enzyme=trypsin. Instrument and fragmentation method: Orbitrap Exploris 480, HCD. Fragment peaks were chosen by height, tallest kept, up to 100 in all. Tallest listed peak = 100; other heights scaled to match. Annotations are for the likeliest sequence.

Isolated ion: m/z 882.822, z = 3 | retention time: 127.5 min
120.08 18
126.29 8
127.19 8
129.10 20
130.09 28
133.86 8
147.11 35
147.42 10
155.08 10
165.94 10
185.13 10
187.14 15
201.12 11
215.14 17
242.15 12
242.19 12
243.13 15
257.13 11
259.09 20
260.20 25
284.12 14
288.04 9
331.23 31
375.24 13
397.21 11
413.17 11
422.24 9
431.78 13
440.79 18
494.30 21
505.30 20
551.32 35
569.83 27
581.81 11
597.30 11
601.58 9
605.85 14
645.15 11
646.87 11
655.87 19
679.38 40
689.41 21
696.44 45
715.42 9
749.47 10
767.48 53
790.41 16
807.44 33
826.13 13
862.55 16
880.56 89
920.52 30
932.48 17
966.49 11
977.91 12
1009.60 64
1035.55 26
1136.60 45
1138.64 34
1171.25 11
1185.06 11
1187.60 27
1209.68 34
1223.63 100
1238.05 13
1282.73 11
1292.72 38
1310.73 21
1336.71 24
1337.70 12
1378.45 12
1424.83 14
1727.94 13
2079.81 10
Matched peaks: y1 +K at 147.11, y2 +L at 260.20, y3 +A at 331.23, y4 +Y at 494.30, y5 +G at 551.32, y6 +Q at 679.38, y7 +Q at 807.44, y8 +L at 920.52, y9 +D at 1035.55, y10 +T at 1136.60, y11 +S at 1223.63, y12 +L at 1336.71, b2 +EI at 243.13, b6 at 696.44, b7 +A at 767.48, b8 +L at 880.56, b8++ at 440.79, b9 +E at 1009.60, b9++ at 505.30, b10 +E at 1138.64, b10++ at 569.83, b11 +A at 1209.68, b12 +T at 1310.73, b12++ at 655.87, y1-H2O at 129.10, y1-NH3 at 130.09, y2-H2O at 242.19, y7-NH3 at 790.41, b7-H2O at 749.47, b7-H2O++ at 375.24, b8-H2O at 862.55, b8-H2O++ at 431.78, b12-H2O at 1292.72, b12-H2O++ at 646.87, a2 at 215.14, a12 at 1282.73, int(IA) at 185.13, int(LS) at 201.12, int(LQ) at 242.15, int(QQ) at 257.13, int(EE) at 259.09
Suggested sequence: EIARLLALEEATLSTDLQQGYALK, fairly confident
PTMs: none
Chemical formula: C117H196N30O39
Theoretical neutral mass: 2645.4276 Da
Explained intensity: 74%
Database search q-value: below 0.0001